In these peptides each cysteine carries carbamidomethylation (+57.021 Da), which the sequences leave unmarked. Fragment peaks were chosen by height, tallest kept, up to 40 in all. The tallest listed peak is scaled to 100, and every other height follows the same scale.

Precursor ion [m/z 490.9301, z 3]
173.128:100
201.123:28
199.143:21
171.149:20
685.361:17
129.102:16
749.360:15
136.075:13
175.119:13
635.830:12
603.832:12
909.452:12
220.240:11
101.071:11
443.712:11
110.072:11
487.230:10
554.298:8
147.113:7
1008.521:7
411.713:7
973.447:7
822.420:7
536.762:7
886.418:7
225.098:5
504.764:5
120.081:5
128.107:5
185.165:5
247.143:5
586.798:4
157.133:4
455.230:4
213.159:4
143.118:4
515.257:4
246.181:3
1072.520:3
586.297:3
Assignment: TVVVVSHGLEQM[+15.9949]R
How sure: near certain, 99%
Could also be: -
Modifications: oxidation on M12 | Monoisotopic mass: 1469.7660 Da | Share of listed intensity explained: 82% | Backbone bonds with an ion: 8 of 12 | Neutral mass: 1469.768 Da | Residues the ladder does not order: G8-M12
Peak annotations: immonium Q 101.071, immonium H 110.072, VV-CO internal 171.149, a2+ 173.128, y1+ 175.119, VV internal 199.143, b2+ 201.123, SH internal 225.098, y7-CH4SO++ 411.713, y7++ 443.712, y8-CH4SO++ 455.230, y8++ 487.230, y9-CH4SO++ 504.764, y4-CH4SO+ 515.257, y9++ 536.762, y10-CH4SO++ 554.298, y10++ 586.297, y10++ iso1 586.798, y11-CH4SO++ 603.832, y11++ 635.830, y12++ 685.361, y6+ 749.360, y7-CH4SO+ 822.420, y7+ 886.418, y8-CH4SO+ 909.452, y8+ 973.447, y9-CH4SO+ 1008.521, y9+ 1072.520

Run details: The digesting enzyme was trypsin.